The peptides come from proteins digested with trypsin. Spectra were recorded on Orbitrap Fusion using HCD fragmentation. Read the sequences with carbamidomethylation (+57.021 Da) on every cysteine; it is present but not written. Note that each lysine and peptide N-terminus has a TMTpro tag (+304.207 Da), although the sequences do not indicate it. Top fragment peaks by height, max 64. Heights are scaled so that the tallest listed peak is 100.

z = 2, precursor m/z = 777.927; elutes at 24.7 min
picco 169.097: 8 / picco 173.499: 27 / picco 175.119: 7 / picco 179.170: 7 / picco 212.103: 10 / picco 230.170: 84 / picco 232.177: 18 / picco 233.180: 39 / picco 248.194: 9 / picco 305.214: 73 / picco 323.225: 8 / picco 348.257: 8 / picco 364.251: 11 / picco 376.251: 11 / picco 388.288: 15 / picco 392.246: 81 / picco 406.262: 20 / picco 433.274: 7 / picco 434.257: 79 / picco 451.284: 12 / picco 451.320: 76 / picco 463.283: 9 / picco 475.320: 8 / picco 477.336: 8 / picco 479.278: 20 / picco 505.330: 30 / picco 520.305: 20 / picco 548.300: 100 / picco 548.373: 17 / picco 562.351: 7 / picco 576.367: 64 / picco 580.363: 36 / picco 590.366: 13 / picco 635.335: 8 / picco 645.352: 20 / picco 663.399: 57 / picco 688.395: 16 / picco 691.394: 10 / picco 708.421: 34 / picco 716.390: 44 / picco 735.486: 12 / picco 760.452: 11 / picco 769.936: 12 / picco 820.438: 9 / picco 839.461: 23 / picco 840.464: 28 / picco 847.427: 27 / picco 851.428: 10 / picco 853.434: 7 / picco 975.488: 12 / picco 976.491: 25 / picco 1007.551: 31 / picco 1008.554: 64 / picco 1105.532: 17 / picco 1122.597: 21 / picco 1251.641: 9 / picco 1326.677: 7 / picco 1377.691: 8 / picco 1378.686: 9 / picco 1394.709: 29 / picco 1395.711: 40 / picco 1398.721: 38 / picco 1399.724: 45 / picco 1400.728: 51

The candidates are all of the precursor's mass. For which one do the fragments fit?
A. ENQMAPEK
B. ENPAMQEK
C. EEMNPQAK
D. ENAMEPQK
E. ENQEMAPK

B, which is ENPAMQEK. Matched b and y ion counts: 6 for A, 11 for B, 2 for C, 5 for D and 5 for E.

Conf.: near certain
Peak identities:
305.214  whole tag
406.262  a1
434.257  b1
451.320  y1
520.305  a2
548.300  b2
562.351  y2-H2O
580.363  y2
645.352  b3
688.395  a4
691.394  y3-NH3
708.421  y3
716.390  b4
839.461  y4
847.427  b5
975.488  b6
1007.551  y6